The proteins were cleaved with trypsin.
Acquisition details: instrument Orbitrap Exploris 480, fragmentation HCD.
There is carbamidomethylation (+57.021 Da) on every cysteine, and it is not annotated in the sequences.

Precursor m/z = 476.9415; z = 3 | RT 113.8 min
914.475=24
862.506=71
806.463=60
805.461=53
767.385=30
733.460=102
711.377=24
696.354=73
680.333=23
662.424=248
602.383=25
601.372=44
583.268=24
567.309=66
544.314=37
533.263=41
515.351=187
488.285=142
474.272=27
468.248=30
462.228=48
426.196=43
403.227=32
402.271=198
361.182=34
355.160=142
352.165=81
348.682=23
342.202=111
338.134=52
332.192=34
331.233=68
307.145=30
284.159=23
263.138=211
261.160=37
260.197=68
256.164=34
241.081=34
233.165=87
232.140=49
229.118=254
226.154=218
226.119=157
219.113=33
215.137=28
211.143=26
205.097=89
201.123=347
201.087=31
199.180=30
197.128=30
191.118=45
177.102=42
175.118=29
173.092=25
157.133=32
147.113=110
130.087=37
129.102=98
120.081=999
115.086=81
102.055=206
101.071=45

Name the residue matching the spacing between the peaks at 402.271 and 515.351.
The gap is 113.080, which matches leucine or isoleucine (L/I), residue mass 113.084.

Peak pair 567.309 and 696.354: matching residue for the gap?
A gap of 129.045 fits glutamate (E), residue mass 129.043.

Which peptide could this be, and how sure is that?
VEIPQEAFIAALK (0.99)

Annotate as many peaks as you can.
Imm-Q at 101.071; Imm-E at 102.055; Imm-F at 120.081; y1-H2O at 129.102; y1-NH3 at 130.087; y1 at 147.113; int. EA-CO at 173.092; int. AF-CO at 191.118; int. EA at 201.087; a2 at 201.123; int. IP at 211.143; int. AF at 219.113; int. PQ at 226.119; b2 at 229.118; int. FI-CO at 233.165; int. IAA at 256.164; y2 at 260.197; int. FI at 261.160; y3 at 331.233; b3 at 342.202; int. PQE at 355.160; y4 at 402.271; int. PQEA at 426.196; int. EIPQ at 468.248; y5 at 515.351; y10(2+) at 544.314; b5 at 567.309; y6 at 662.424; b6 at 696.354; y7 at 733.460; b7 at 767.385; y8 at 862.506

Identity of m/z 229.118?
It is b2 at m/z 229.118: the first 2 residues (VE), charge 1+.

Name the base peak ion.
The ion Imm-F accounts for m/z 120.081: the immonium ion of phenylalanine.

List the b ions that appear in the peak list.
b2, b3, b5, b6 and b7.

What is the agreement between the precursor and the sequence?
The computed m/z is 476.9414; the error is therefore +0.2 ppm.